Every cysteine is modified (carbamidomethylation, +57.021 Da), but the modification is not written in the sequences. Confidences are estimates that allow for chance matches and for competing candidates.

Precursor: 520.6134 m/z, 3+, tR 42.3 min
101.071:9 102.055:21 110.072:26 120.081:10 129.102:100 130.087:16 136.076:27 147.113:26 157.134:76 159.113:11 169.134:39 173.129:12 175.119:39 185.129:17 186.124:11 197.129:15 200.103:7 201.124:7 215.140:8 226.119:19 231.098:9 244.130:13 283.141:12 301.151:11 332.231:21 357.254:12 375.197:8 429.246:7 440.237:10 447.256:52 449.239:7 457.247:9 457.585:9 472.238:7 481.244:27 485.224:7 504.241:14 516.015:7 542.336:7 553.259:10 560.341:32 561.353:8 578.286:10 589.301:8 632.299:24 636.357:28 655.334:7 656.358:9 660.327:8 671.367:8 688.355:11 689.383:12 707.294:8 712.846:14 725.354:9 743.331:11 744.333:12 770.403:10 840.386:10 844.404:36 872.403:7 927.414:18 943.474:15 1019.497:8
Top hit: AIDKLDNTEIN(+0.98)GKK (98%)
Mods: deamidation on N11
Formula: C66H114N18O25
Mass error: -1.2 ppm
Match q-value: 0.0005
Precursor neutral mass: 1558.818 Da
Order not fixed by the main ion series: A1-I2, D3-L5, G12-K13
Labelled peaks: 102.055 immonium E | 129.102 y1-H2O | 130.087 y1-NH3 | 147.113 y1 | 157.134 a2 | 185.129 b2 | 301.151 N(+0.98)GK internal | 332.231 y3 | 429.246 y4-H2O | 447.256 y4 | 472.238 DKLD internal | 560.341 y5 | 656.358 b6 | 671.367 y6-H2O | 688.355 y12(2+) | 689.383 y6 | 770.403 b7 | 1019.497 y9

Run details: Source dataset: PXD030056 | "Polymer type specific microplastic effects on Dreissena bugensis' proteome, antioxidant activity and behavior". The sample comes from Dreissena rostriformis bugensis. The sample: material: digestive gland. The proteins underwent trypsin digestion. Acquisition instrument: Q Exactive HF-X.